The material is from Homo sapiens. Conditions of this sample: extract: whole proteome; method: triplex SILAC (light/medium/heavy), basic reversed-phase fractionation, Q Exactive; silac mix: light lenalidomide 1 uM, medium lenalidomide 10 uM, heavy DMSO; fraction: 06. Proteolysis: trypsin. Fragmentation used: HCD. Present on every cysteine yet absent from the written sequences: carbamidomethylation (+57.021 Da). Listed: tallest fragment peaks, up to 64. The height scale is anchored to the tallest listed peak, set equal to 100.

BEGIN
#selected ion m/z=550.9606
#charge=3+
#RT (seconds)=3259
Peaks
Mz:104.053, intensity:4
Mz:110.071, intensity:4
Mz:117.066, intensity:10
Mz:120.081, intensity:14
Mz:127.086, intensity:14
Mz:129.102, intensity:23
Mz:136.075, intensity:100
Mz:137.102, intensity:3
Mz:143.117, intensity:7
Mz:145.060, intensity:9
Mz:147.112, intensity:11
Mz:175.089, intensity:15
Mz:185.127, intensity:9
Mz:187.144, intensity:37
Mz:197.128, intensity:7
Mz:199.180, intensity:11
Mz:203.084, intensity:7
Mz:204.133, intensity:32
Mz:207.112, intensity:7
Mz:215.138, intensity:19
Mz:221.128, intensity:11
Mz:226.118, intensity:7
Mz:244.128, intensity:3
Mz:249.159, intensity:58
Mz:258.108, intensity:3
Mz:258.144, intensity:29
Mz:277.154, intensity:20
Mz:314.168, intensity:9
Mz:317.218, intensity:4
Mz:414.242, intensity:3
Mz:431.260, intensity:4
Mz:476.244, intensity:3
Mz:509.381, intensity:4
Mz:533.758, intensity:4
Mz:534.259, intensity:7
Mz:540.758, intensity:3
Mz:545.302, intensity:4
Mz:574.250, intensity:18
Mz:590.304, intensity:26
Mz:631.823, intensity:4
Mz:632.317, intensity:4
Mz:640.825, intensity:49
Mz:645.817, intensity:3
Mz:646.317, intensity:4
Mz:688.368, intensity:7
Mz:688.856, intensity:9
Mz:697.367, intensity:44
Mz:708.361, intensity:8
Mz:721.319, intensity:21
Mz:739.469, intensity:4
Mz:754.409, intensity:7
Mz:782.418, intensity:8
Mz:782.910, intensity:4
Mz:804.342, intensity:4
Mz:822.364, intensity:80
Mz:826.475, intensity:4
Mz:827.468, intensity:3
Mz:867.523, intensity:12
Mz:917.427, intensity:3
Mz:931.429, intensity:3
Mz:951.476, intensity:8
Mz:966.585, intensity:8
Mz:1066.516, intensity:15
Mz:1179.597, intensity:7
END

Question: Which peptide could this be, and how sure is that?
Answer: {"SGILTLDKDYNNIGK": "secure, 99%"}

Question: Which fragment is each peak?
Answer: a2 (117.066), y1-H2O (129.102), immonium Y (136.075), b2 (145.060), y1 (147.112), LT-CO internal (187.144), LT-H2O internal (197.128), y2 (204.133), LT internal (215.138), DK internal (244.128), b3 (258.144), y3 (317.218), y4 (431.260), y8++ (476.244), y9++ (533.758), y5 (545.302), y10++ (590.304), y11-H2O++ (631.823), y11-NH3++ (632.317), y11++ (640.825), y12-H2O++ (688.368), y12-NH3++ (688.856), y12++ (697.367), y6 (708.361), y14++ (782.418), y9 (1066.516), y10 (1179.597)

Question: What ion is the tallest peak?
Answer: mz=136.075; ion=immonium Y; description=the immonium ion of tyrosine

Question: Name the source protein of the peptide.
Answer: Protein strawberry notch homolog 1 (SBNO1, A3KN83), residues 1091 to 1105.